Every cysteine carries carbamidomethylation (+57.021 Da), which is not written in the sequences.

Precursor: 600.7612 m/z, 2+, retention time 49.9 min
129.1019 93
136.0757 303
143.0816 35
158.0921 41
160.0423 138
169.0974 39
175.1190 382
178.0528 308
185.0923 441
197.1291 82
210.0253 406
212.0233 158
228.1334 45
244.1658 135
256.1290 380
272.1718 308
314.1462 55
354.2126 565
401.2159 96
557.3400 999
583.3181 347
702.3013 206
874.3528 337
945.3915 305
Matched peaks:
- 175.1190: y1 +R
- 272.1718: y2 +P
- 401.2159: y3 +E
- 702.3013: y6 +ADD
- 874.3528: y8 +GD
- 945.3915: y9 +A
- 185.0923: b2 +[+42.0106]-AA
- 256.1290: b3 +A
- 158.0921: y1-NH3
- 228.1334: a3
- 143.0816: int(AA)
Plausible peptides:
- [+42.0106]-AAAAGDADDEPR, very strong, 99%
Molecular formula: C47H73N15O22
Intensity explained: 42%
Bonds covered: 7 of 11
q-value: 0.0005
Species: Homo sapiens
Observed mass: 1199.508 Da

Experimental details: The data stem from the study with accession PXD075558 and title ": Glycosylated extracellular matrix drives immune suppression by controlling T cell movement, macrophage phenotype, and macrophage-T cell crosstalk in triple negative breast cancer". The sample under study is from Homo sapiens. Peptides were produced with trypsin as the protease. Data acquired on Q Exactive.